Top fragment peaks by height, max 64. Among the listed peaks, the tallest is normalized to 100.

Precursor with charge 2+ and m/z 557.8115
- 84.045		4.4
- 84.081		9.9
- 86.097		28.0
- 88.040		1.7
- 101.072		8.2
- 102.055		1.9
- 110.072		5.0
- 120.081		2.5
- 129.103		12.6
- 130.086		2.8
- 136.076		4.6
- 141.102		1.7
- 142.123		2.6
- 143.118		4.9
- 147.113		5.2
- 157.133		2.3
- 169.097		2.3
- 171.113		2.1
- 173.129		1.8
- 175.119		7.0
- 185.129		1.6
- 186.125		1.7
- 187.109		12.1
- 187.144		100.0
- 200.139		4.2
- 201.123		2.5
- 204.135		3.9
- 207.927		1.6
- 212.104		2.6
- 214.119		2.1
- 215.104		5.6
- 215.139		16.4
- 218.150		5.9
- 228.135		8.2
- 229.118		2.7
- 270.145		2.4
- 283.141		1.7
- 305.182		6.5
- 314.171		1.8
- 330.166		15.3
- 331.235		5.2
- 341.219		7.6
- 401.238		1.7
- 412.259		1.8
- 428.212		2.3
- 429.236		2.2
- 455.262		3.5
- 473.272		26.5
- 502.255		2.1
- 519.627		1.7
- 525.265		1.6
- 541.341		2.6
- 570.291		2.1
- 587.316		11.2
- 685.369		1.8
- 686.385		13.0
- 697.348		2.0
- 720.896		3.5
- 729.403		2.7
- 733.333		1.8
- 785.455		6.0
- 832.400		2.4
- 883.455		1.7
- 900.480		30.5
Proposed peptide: TIDVVNPATGK [99%]
Modifications: none
Formula: C48H83N13O17
Monoisotopic mass: 1113.6030 Da
Error: +4.9 ppm
Cleavages seen: 8 of 10
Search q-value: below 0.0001
Residues the ladder does not order: T1-I2, P7-A8
Peaks accounted for:
147.113	y1
204.135	y2
305.182	y3
473.272	y5
587.316	y6
686.385	y7
785.455	y8
900.480	y9
215.139	b2
330.166	b3
429.236	b4
129.103	y1-H2O
130.086	y1-NH3
186.125	y2-H2O
187.109	y2-NH3
455.262	y5-H2O
228.135	y5-H2O²⁺
570.291	y6-NH3
883.455	y9-NH3
187.144	a2
401.238	a4
141.102	int. PA-CO
169.097	int. PA
201.123	int. ID-CO
212.104	int. NP
214.119	int. VN
215.104	int. DV
229.118	int. ID
270.145	int. PAT
283.141	int. NPA
314.171	int. DVV
428.212	int. DVVN
84.081	imm K-NH3
86.097	imm L/I
88.040	imm D

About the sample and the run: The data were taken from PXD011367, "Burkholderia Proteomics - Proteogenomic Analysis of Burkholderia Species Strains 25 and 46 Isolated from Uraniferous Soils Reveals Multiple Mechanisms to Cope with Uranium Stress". Source species: Burkholderia sp. H5.7(2011). Digestion protease: trypsin. Tandem mass spectra were obtained on Q Exactive.